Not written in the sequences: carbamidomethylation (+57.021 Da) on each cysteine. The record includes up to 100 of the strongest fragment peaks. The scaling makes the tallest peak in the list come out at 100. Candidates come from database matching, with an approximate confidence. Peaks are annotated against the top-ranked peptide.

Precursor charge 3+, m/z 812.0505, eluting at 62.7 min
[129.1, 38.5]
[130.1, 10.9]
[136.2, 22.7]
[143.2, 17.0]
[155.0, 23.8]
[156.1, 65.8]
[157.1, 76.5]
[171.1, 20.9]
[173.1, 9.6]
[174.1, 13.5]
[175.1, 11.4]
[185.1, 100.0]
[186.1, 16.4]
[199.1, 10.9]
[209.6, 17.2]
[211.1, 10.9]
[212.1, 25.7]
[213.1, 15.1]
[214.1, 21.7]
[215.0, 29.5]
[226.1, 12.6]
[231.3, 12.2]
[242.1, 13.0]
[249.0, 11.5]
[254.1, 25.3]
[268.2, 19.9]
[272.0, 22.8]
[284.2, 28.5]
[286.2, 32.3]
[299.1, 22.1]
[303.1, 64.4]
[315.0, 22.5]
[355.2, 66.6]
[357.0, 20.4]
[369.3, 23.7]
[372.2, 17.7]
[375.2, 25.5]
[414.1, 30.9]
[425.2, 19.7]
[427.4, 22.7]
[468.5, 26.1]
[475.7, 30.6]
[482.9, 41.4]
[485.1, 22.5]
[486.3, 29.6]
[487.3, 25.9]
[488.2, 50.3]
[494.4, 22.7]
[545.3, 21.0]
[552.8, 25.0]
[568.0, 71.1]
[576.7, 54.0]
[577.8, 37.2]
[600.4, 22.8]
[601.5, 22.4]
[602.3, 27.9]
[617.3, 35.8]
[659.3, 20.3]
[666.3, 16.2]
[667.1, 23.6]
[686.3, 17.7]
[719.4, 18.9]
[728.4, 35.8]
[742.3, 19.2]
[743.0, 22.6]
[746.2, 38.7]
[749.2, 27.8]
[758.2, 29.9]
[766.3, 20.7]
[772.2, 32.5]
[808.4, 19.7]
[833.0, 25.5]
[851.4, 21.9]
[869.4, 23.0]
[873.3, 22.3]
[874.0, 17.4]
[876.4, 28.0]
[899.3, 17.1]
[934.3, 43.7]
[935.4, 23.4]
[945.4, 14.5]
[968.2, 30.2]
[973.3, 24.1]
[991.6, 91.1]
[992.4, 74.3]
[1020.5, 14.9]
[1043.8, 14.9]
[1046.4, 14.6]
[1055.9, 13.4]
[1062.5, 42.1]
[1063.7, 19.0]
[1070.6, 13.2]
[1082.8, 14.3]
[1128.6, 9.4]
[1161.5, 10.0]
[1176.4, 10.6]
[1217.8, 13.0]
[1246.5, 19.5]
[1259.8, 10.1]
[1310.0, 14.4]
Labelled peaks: 156.1 [y1 +H], 303.1 [y2 +F], 488.2 [y4 +GQ], 617.3 [y5 +E], 746.2 [y6 +E], 934.3 [y8 +ST], 991.6 [y9 +G], 1062.5 [y10 +A], 1246.5 [y12 +AL], 869.4 [y17^2+], 185.1 [b2 +IA], 286.2 [b3 +T], 486.3 [b5 +TV], 414.1 [y3-NH3], 268.2 [b3-H2O], 157.1 [a2], 935.4 [y8 13C], 1063.7 [y10 13C]
Ranked matches:
1. IATTVDPNSSTTALAGSTEEGQFH [99%]
PTMs: none | Elemental formula: C102H160N28O41 | Calculated monoisotopic mass: 2433.1296 Da | Precursor mass error: +0.0 ppm | Matched intensity: 30% | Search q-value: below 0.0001 | Source protein: Isocitrate lyase (icl, I7G4E1) | Taxon: Mycolicibacterium smegmatis | Measured neutral mass: 2433.130 Da

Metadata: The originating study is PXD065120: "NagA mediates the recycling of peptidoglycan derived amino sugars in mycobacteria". The sample analysed here came from Mycolicibacterium smegmatis. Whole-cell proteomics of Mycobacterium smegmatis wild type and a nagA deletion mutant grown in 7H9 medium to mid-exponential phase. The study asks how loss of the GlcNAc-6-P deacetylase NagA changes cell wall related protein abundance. The sample was digested using trypsin. Spectra from Orbitrap Fusion. Fragment m/z values are accurate only to about 0.5.